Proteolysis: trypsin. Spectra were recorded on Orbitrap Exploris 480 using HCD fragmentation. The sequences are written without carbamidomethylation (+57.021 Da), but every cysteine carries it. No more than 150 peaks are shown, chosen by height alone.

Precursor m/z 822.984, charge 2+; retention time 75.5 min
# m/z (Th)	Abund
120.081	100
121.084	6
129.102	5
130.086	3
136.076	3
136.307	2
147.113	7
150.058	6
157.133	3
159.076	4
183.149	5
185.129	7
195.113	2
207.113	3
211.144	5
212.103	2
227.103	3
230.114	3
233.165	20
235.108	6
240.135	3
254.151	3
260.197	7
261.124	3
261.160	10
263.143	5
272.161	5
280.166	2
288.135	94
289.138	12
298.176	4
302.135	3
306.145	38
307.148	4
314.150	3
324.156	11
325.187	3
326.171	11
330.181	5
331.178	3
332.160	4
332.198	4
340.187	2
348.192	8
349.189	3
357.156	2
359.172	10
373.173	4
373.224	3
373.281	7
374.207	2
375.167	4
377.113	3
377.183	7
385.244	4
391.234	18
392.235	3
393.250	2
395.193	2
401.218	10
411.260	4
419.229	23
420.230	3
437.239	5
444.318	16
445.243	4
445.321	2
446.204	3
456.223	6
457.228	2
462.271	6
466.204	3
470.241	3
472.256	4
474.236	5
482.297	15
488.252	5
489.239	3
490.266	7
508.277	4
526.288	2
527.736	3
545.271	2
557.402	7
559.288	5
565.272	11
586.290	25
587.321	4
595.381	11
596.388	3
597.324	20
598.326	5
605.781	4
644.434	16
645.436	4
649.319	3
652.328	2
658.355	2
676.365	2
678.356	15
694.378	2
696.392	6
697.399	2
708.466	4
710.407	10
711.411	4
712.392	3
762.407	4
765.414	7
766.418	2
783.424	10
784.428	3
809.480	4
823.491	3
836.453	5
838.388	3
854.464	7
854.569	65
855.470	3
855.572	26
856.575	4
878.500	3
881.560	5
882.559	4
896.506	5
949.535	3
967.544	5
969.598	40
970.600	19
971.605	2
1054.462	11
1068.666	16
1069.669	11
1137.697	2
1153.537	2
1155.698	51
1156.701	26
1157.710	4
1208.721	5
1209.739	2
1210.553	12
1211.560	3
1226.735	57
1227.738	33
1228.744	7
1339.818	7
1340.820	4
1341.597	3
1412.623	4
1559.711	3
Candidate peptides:
1. ASFIASVDPISLAILK | 99%
Mods: none
Calculated mass: 1643.9498 Da
Matched intensity: 71%
Neutral mass: 1643.953 Da
Order not shown by the fragments: A1-S2, P9-I10
Marked peaks: 120.081 imm(F), 288.135 b3-H2O+, 854.569 y8+, 1226.735 y12+, 1155.698 y11+, 969.598 y9+, 306.145 b3+, 1227.738 y12+ iso1, 1156.701 y11+ iso1, 855.572 y8+ iso1, 419.229 b4+, 233.165 internal FI-CO, 970.600 y9+ iso1, 391.234 a4+, 644.434 y6+, 1068.666 y10+, 444.318 y4+, 482.297 internal PISLA, 289.138 b3-H2O+ iso1, 595.381 internal PISLAI, 1069.669 y10+ iso1, 326.171 internal DPI, 261.160 internal FI, 401.218 b4-H2O+, 348.192 internal SFI, 260.197 y2+, 557.402 y5+, 1339.818 y13+, 373.281 y3+, 490.266 b5+, 185.129 internal IA, 1228.744 y12+ iso2, 147.113 y1+, 235.108 internal SF, 462.271 a5+, 121.084 imm(F) iso1, 272.161 internal IAS, 211.144 internal PI, 559.288 b6-H2O+, 183.149 internal PI-CO, 1208.721 y12-H2O+, 129.102 y1-H2O+, 330.181 internal SFI-H2O, 159.076 b2+, 332.198 internal FIA, 1157.710 y11+ iso2, 411.260 internal PISL, 307.148 b3+ iso1, 373.173 internal ASVD, 385.244 internal ISLA, 298.176 internal PIS, 645.436 y6+ iso1, 856.575 y8+ iso2, 1340.820 y13+ iso1, 472.256 b5-H2O+, 420.230 b4+ iso1, 596.388 internal PISLAI iso1, 157.133 internal IA-CO, 207.113 internal SF-CO, 392.235 a4+ iso1, 130.086 y1-NH3+, 254.151 internal IAS-H2O, 302.135 internal SVD, 445.321 y4+ iso1, 676.365 b7+, 658.355 b7-H2O+, 971.605 y9+ iso2, 280.166 internal PIS-H2O, 1137.697 y11-H2O+